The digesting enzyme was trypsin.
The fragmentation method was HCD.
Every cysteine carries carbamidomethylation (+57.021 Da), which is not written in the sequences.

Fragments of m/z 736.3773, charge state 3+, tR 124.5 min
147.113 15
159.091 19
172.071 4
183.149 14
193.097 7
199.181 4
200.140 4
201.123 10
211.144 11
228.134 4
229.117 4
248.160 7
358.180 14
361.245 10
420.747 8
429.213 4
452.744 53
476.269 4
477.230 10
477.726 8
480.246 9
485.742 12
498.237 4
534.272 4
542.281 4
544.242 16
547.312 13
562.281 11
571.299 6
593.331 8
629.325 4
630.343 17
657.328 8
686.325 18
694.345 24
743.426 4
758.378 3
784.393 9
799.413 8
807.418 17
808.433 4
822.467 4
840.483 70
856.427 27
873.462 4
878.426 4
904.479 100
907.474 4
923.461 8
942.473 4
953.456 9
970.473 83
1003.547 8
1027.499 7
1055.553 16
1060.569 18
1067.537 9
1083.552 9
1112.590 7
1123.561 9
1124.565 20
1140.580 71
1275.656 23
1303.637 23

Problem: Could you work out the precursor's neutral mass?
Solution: First m/z − 1.00728, then × 3: 2206.110 Da.

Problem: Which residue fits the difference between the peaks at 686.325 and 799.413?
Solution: The match is leucine or isoleucine (L/I): gap 113.088, residue mass 113.084.

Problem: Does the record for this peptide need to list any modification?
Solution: Yes. To report: oxidation on M14.

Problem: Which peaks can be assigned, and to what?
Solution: 904.479: y8, 970.473: b8, 1140.580: b10, 840.483: y8-CH4SO, 452.744: y8^2+, 856.427: b7, 694.345: y6, 1275.656: a11, 1303.637: b11, 1124.565: y10, 159.091: immonium W, 686.325: b5, 1060.569: y10-CH4SO, 630.343: y6-CH4SO, 807.418: y7, 544.242: int(PLM[Oxidation]AD), 147.113: y1, 358.180: int(PLM[Oxidation]), 183.149: int(PL-CO), 547.312: y5, 485.742: b8^2+, 211.144: int(PL), 562.281: b10-NH3^2+, 201.123: int(DL-CO), 477.230: b8-NH3^2+, 361.245: y3, 1123.561: b10-NH3, 1067.537: y9, 953.456: b8-NH3, 1083.552: b9, 657.328: int(PLM[Oxidation]ADL), 420.747: y8-CH4SO^2+, 1003.547: y9-CH4SO, 799.413: b6, 1112.590: a10, 248.160: y2, 571.299: b4, 942.473: a8, 429.213: int(PLM[Oxidation]A), 476.269: y4, 542.281: b9^2+, 200.140: int(NL-CO), 228.134: int(NL), 229.117: int(DL), 743.426: y7-CH4SO, 172.071: int(GN), 534.272: y9^2+

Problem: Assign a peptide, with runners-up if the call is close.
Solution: WLRDDLGNLGYPLM[Oxidation]ADLTK (99%)

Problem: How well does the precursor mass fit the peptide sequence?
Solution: We calculate m/z 736.3770, so the error is +0.4 ppm.

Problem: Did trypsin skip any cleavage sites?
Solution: Missed after R3; count 1.

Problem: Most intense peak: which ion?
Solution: The m/z 904.479 peak is y8, meaning the last 8 residues (PLMADLTK), charge 1+.